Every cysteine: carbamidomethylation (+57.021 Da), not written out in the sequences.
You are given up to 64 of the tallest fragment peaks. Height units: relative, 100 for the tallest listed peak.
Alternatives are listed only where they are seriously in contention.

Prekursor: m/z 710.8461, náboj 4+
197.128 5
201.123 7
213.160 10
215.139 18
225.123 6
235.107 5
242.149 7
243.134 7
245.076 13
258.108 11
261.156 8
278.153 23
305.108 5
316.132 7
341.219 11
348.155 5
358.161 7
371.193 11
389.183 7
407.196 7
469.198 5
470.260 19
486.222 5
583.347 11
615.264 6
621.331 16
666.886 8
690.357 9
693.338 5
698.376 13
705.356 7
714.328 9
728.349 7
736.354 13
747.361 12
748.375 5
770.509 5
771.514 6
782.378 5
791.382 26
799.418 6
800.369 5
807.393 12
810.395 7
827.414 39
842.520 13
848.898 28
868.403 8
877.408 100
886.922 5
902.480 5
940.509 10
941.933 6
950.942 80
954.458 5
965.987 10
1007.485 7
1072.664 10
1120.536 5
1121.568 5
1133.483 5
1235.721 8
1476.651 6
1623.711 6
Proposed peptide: VIQEIDEIFGDSDRPATFADTLEMK, probability 0.99
Modifications: none; Theoretical neutral mass: 2839.3586 Da; Error: -1.2 ppm; Share of listed intensity explained: 74%; From protein: Cytochrome P450 (PSYICH_LOCUS5171, A0A9P0CLY5); Protein positions: 388-412
Identified fragments:
| m/z | ion |
|---|---|
| 877.41 | y16++ |
| 950.94 | y17++ |
| 827.41 | b7+ |
| 848.90 | y15++ |
| 791.38 | y14++ |
| 278.15 | y2+ |
| 470.26 | b4+ |
| 215.14 | internal-TL |
| 621.33 | y5+ |
| 245.08 | internal-DE |
| 698.38 | b6+ |
| 736.35 | y6+ |
| 807.39 | y7+ |
| 371.19 | internal-IQE |
| 583.35 | b5+ |
| 258.11 | internal-QE |
| 341.22 | b3+ |
| 213.16 | b2+ |
| 940.51 | b8+ |
| 690.36 | y12++ |
| 868.40 | y16-H2O++ |
| 1007.49 | y18++ |
| 389.18 | y3-H2O+ |
| 243.13 | internal-EI |
| 242.15 | internal-IQ |
| 358.16 | internal-EID |
| 407.20 | y3+ |
| 810.40 | b7-NH3+ |
| 941.93 | y17-H2O++ |
| 225.12 | internal-EI-H2O |
| 799.42 | a7+ |
| 197.13 | internal-TL-H2O |
| 486.22 | internal-QEID |
| 782.38 | y14-H2O++ |
| 954.46 | y8+ |

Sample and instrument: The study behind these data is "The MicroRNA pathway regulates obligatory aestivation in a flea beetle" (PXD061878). Species of origin: Psylliodes chrysocephalus. Sample details: material: whole body, adult females (pool of 4). Cleavage enzyme: trypsin. Acquisition details: instrument Q Exactive, fragmentation HCD.